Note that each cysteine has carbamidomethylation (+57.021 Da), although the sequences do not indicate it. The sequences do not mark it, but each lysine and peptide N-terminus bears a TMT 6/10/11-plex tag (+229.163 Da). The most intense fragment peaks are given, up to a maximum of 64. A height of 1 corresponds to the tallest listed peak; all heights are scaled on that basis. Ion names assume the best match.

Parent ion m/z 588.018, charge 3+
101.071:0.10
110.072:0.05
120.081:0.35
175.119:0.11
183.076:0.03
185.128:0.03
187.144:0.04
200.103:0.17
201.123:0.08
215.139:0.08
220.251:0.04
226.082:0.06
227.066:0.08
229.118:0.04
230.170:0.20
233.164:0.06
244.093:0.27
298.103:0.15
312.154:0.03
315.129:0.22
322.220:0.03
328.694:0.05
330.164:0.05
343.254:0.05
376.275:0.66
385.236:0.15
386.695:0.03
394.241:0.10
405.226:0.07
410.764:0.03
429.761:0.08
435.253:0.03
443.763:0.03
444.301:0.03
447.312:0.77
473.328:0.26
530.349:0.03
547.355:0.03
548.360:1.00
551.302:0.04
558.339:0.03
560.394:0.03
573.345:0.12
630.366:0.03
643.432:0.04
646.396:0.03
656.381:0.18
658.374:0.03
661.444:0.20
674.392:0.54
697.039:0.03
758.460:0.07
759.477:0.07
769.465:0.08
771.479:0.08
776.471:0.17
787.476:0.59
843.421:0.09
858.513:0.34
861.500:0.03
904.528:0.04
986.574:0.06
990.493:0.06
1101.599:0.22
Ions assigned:
  101.071 imm Q
  185.128 int. LA
  187.144 int. TL-CO
  200.103 int. AQ
  201.123 int. DL-CO
  215.139 int. TL
  229.118 int. DL
  230.170 whole tag
  244.093 int. QD
  312.154 int. DLT-H2O
  315.129 int. AQD
  322.220 y4-H2O²⁺
  330.164 int. DLT
  343.254 b1
  376.275 y1
  443.763 y6-H2O²⁺
  444.301 b2
  447.312 y2
  530.349 y3-H2O
  548.360 y3
  573.345 b3
  643.432 y4-H2O
  646.396 a4
  656.381 b4-H2O
  661.444 y4
  674.392 b4
  758.460 y5-H2O
  759.477 a5
  769.465 b5-H2O
  776.471 y5
  787.476 b5
  858.513 b6
  904.528 y6
  986.574 b7
  1101.599 b8
First choice: LTETLAQDLTAK
Confidence in the match: 0.99
Competing matches: none
Modifications: only the fixed ones
Molecular formula: C72[13C]8H138N16[15N]2O25
Matched intensity: 75%
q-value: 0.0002
From protein: Glycosyltransferase family 2 protein (E8L03_01170, A0ABX6NDF1)
Protein positions: 540-551
Order not fixed by the main ion series: none

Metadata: Organism(s): Oceanidesulfovibrio marinus. Recorded for this sample: run type: fraction series; strain: CS1; material: cells. Cleaved with trypsin. MS/MS on Q Exactive Plus, fragmentation by HCD.